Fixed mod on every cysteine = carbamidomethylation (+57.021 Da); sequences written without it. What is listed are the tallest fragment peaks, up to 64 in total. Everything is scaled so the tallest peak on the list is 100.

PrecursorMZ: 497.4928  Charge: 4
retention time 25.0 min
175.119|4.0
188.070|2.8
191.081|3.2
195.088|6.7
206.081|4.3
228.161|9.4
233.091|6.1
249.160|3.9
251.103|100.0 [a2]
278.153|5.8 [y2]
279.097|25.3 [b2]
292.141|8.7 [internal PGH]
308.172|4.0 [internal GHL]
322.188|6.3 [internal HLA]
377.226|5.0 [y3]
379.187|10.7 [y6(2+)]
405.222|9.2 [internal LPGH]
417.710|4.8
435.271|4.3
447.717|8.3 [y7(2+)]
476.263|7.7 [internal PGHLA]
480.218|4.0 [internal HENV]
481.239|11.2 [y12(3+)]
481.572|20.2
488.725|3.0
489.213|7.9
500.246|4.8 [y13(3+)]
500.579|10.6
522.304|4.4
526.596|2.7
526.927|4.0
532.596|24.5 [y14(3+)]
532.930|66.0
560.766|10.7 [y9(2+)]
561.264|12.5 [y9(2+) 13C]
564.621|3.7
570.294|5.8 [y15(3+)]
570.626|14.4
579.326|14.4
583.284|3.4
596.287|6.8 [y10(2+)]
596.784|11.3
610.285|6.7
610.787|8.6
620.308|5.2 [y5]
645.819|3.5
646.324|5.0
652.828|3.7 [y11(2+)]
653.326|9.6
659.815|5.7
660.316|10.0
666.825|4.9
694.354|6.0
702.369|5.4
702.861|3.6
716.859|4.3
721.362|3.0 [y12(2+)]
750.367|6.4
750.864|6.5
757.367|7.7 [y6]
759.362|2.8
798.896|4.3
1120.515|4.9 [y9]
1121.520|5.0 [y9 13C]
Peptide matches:
* DYLPGHLAPEHHENVMK	99%
Mods: none
Theoretical neutral mass: 1985.9418 Da
Mass error: +0.2 ppm
Intensity explained: 49%
Cleavages seen: 12 of 16
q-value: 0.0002
Protein match: Izumo sperm-oocyte fusion 1 (IZUMO1, A0A3Q2KUM8)
Measured neutral mass: 1985.942 Da
Residues whose order the peaks leave open: D1-Y2, P9-E10, E13-N14, M16-K17

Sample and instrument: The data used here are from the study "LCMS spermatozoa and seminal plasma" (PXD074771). Taxonomy: Equus caballus. Sample conditions: material: spermatozoa (semen pellet). Protein digestion was performed with trypsin. The measurements used Q Exactive HF as the mass spectrometer and HCD for fragmentation.